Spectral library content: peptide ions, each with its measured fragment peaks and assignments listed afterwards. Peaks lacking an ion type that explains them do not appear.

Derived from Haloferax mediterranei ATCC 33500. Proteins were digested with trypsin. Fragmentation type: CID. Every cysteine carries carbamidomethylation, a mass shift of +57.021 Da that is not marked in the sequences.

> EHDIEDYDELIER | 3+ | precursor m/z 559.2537
86.095 / 100 [imm(L/I)]
136.074 / 71 [imm(Y)]
417.245 / 52 [y3]
553.572 / 37 [precursor-NH3³⁺]
175.119 / 33 [y1]
102.054 / 28 [a1]
530.329 / 23 [y4]
304.159 / 22 [y2]
382.130 / 20 [b3]
110.070 / 20 [imm(H)]
659.381 / 20 [y5]
774.397 / 15 [y6]
88.039 / 14 [imm(D)]
624.258 / 14 [b5]
Assignment confidence: 99%

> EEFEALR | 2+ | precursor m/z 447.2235
120.080 / 100 [imm(F)]
359.240 / 65 [y3]
635.348 / 47 [y5]
318.181 / 45 [y5²⁺]
488.279 / 33 [y4]
175.120 / 29 [y1]
288.203 / 26 [y2]
277.120 / 25 [internal-EF]
231.096 / 24 [a2]
102.054 / 23 [a1]
259.093 / 22 [b2]
388.152 / 15 [b3-H2O]
86.095 / 14 [imm(L/I)]
241.085 / 12 [b2-H2O]
309.172 / 11 [y5-H2O²⁺]
517.197 / 10 [b4-H2O]
201.087 / 10 [internal-EA]
617.344 / 9 [y5-H2O]
249.125 / 8 [internal-EF-CO]
158.090 / 8 [y1-NH3]
588.236 / 7 [b5-H2O]
84.045 / 7 [imm(E-H2O)]
470.268 / 6 [y4-H2O]
271.180 / 5 [y2-NH3]
406.162 / 4 [b3]
Assignment confidence: 99%

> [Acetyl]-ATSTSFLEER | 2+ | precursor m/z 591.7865
74.059 / 100 [imm(T)]
780.387 / 93 [y6]
215.100 / 88 [b2]
546.285 / 63 [y4]
693.349 / 52 [y5]
881.441 / 50 [y7]
385.169 / 50 [b4-H2O]
197.092 / 50 [b2-H2O]
433.208 / 36 [y3]
968.466 / 35 [y8]
171.074 / 31 [internal-TS-H2O]
582.782 / 28 [precursor-H2O²⁺]
535.254 / 25 [y9²⁺]
120.081 / 24 [imm(F)]
284.125 / 22 [b3-H2O]
189.088 / 21 [internal-TS]
304.162 / 18 [y2]
347.182 / 14 [y5²⁺]
161.090 / 12 [internal-TS-CO]
287.138 / 10 [y2-NH3]
84.043 / 9 [imm(E-H2O)]
863.427 / 9 [y7-H2O]
415.186 / 8 [y3-H2O]
Assignment confidence: 99%

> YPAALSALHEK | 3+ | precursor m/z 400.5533
346.201 / 100 [y10³⁺]
86.097 / 75 [imm(L/I)]
84.081 / 57 [imm(K-NH3)]
136.075 / 55 [imm(Y)]
518.795 / 54 [y10²⁺]
240.134 / 52 [internal-PAA]
70.065 / 42 [imm(P)]
272.159 / 28 [internal-ALS]
470.261 / 21 [y9²⁺]
426.238 / 20 [y8-NH3²⁺]
403.197 / 20 [b4]
304.171 / 19 [a3]
451.228 / 18 [internal-ALHE]
526.298 / 17 [y4]
868.493 / 16 [y8]
342.688 / 14 [y6²⁺]
498.262 / 13 [b5-H2O]
Assignment confidence: 99%

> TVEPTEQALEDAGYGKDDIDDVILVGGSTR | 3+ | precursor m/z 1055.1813
201.123 / 100 [b2]
173.127 / 77 [a2]
330.166 / 47 [b3]
1417.687 / 43 [y27²⁺]
689.392 / 28 [y7]
988.467 / 26 [y28³⁺]
477.244 / 25 [y5]
576.308 / 23 [y6]
70.064 / 22 [imm(P)]
1049.519 / 19 [precursor-NH3³⁺]
1482.187 / 17 [y28²⁺]
1033.496 / 16 [y20²⁺]
830.430 / 15 [y16²⁺]
429.194 / 15 [internal-ALED]
175.118 / 13 [y1]
802.470 / 11 [y8]
1098.523 / 10 [b10]
102.053 / 9 [imm(E)]
1154.555 / 8 [y22²⁺]
1190.105 / 8 [y23²⁺]
420.223 / 7 [y4]
457.187 / 7 [internal-EPTE]
1016.960 / 7 [b19²⁺]
975.982 / 7 [y19²⁺]
86.094 / 7 [imm(L/I)]
1359.686 / 7 [y13]
1131.594 / 7 [y11]
1245.594 / 6 [y24-NH3²⁺]
276.165 / 6 [y2]
639.289 / 6 [b6-H2O]
401.736 / 5 [y8²⁺]
244.093 / 5 [internal-DAG]
1098.028 / 5 [y21²⁺]
1473.176 / 5 [y28-H2O²⁺]
Assignment confidence: 99%

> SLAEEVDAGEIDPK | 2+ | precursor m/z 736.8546
201.123 / 100 [b2]
173.127 / 44 [a2]
943.462 / 24 [y9]
1272.596 / 21 [y12]
244.163 / 20 [y2]
272.157 / 15 [b3]
1229.539 / 13 [b12]
744.339 / 12 [b7]
611.295 / 12 [b6-H2O]
72.079 / 11 [imm(V)]
844.403 / 10 [y8]
728.341 / 9 [precursor-NH3²⁺]
1201.546 / 9 [y11]
1072.502 / 9 [y10]
530.243 / 9 [b5]
727.849 / 9 [precursor-H2O²⁺]
601.313 / 8 [y5]
401.200 / 8 [b4]
472.270 / 8 [y4]
658.347 / 6 [y6]
Assignment confidence: 90%